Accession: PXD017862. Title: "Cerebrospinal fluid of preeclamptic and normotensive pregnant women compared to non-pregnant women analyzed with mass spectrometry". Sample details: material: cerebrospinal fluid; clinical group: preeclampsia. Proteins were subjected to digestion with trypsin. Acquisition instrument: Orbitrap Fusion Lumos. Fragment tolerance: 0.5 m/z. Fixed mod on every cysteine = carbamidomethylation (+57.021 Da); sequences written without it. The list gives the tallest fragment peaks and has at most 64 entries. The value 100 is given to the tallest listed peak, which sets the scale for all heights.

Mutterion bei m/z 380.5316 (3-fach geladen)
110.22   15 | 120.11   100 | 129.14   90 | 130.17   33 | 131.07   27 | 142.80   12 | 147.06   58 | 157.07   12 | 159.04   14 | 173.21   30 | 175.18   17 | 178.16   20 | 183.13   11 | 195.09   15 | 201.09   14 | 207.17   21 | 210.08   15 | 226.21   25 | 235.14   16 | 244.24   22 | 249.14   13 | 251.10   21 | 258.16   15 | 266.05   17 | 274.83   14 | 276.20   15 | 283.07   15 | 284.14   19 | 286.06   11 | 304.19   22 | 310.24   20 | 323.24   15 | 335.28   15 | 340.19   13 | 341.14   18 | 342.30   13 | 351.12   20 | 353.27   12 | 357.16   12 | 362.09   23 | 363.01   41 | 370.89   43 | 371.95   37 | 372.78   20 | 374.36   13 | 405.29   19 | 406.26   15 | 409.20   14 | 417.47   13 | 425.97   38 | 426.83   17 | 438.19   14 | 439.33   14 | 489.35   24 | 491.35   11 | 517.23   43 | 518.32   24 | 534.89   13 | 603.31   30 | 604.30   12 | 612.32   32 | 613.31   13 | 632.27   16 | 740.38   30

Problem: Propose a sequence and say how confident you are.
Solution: ASLQHGQAAEK [confident, 99%]

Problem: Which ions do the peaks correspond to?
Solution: 110.22 [immonium H]; 129.14 [y1-H2O]; 147.06 [y1]; 159.04 [b2]; 244.24 [a3]; 258.16 [y2-H2O]; 276.20 [y2]; 370.89 [y7^2]; 491.35 [y9^2]; 534.89 [y10^2]; 603.31 [y6]; 604.30 [y6 isotope]; 740.38 [y7]

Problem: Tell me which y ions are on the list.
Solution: y1, y2, y6, y7, y9 and y10.

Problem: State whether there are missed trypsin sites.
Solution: Zero missed sites.

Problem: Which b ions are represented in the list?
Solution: b2.